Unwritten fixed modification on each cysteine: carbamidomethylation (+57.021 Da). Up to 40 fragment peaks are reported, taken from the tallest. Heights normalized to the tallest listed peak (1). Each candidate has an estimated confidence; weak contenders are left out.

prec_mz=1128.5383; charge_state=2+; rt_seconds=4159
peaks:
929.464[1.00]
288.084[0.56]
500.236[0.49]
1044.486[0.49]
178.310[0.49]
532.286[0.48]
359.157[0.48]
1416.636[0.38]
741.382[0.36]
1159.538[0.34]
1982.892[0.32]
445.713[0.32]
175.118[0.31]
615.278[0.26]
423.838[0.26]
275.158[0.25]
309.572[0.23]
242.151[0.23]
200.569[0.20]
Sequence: N[Deamidated]GDVLQIVEQDDPNWWQAK
P(correct): 90%
Mods: deamidation on N1; Mass error: +5.6 ppm; Bond coverage: 8 of 18
Peak labels: 532.286: y4, 929.464: y7 +PNW, 1044.486: y8 +D, 1159.538: y9 +D, 1416.636: y11 +EQ, 288.084: b3 +N[Deamidated]GD, 500.236: b5 +VL, 741.382: b7 +QI, 242.151: int. LQ

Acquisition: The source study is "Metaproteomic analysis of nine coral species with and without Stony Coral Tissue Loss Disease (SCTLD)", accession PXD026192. Sample details: organism: Diploria labyrinthiformis; material: coral nubbin (tissue with skeleton). Proteolysis was carried out with trypsin. The mass spectrometer used for acquisition was Orbitrap Fusion Lumos.